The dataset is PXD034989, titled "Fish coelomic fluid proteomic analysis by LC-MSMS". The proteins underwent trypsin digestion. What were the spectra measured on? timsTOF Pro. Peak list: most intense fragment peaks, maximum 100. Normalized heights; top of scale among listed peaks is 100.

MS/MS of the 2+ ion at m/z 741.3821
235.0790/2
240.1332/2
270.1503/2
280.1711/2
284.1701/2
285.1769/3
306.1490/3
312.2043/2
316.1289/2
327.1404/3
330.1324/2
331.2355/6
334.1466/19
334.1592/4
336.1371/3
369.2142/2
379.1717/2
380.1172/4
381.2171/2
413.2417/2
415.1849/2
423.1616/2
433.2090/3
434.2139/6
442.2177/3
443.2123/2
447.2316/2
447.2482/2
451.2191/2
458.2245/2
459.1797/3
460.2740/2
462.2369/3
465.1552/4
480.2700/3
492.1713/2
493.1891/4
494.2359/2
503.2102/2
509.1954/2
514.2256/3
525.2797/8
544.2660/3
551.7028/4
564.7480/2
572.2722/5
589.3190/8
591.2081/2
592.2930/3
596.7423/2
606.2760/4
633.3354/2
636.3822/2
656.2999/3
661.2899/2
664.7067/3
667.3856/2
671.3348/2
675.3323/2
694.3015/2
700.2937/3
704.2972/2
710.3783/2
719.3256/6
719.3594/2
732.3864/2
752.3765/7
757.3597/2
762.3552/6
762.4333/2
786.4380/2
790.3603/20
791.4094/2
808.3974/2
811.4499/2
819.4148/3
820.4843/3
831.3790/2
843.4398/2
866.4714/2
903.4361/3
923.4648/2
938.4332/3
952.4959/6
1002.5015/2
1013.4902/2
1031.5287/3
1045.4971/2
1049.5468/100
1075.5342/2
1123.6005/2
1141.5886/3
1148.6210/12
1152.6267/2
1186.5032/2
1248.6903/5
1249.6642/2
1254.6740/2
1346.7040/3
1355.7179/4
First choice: M[Oxidation]SVVPSLYEEAIK [99%]
Modifications: oxidation on M1 | Calculated monoisotopic mass: 1480.7483 Da | Precursor error: +0.9 ppm | Bond coverage: 8 of 12 | Precursor neutral mass: 1480.750 Da | Residues the ladder does not order: M1-S2, S6-L7, A11-K13
Marked peaks: 331.2355: y3 +AIK; 460.2740: y4 +E; 589.3190: y5 +E; 752.3765: y6 +Y; 952.4959: y8 +SL; 1049.5468: y9 +P; 525.2797: y9++; 1148.6210: y10 +V; 235.0790: b2 +M[Oxidation]S; 334.1466: b3 +V; 433.2090: b4 +V; 1031.5287: y9-H2O; 316.1289: b3-H2O; 369.2142: b4-CH4SO; 306.1490: a3; 732.3864: prec-H2O++; 330.1324: int(EEA); 443.2123: int(EEAI); 493.1891: int(YEEA); 719.3256: int(PSLYEE)